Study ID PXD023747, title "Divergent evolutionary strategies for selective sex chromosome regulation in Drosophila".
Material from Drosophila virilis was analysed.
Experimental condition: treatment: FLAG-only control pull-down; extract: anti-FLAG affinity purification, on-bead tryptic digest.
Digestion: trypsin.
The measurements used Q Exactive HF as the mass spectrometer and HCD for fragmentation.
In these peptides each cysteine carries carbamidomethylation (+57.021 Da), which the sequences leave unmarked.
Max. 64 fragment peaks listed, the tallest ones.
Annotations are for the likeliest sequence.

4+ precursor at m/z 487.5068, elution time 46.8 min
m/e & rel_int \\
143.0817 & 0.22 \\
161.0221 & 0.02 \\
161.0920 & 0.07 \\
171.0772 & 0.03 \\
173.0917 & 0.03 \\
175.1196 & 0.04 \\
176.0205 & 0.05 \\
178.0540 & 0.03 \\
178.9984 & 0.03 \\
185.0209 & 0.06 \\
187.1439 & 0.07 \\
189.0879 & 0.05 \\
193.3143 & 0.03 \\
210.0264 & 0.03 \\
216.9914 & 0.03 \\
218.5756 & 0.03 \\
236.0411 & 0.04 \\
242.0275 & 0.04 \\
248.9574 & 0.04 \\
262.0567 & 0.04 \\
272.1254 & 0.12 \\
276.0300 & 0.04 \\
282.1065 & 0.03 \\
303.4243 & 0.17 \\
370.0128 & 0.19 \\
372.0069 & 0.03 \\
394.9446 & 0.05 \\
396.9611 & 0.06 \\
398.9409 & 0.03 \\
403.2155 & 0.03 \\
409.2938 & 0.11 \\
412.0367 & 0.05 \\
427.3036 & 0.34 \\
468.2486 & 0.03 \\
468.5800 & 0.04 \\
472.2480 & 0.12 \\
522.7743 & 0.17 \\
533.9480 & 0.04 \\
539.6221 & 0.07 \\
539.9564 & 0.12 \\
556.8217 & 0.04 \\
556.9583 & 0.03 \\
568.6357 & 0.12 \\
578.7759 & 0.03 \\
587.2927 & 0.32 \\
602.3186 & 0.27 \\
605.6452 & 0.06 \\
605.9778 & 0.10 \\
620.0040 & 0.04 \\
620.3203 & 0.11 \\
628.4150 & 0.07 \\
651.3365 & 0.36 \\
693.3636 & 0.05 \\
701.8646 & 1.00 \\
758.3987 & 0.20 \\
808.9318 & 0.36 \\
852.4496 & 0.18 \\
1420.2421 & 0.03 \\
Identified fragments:
y1 +R: 175.1196
y8^2+: 472.2480
y9^2+ +T: 522.7743
y10^2+ +E: 587.2927
y11^2+ +K: 651.3365
y12^2+ +T: 701.8646
y12^3+: 468.2486
y13^2+ +I: 758.3987
y14^2+ +T: 808.9318
y14^3+: 539.6221
y15^2+ +S: 852.4496
y15^3+: 568.6357
y16^3+ +T: 602.3186
b2 +AA: 143.0817
b14^2+: 693.3636
y10-17^2+: 578.7759
int. TS-28: 161.0920
int. TS-18: 171.0772
int. AT: 173.0917
int. TS: 189.0879
y12^3+ 13C: 468.5800
y14^3+ 13C: 539.9564
ID: AATSTITKETPRAGSWNR
Estimated confidence: secure, 99%
Matched intensity: 63%; Taxon: Drosophila virilis; Precursor neutral mass: 1945.998 Da; Order not fixed by the main ion series: P11-G14, S15-N17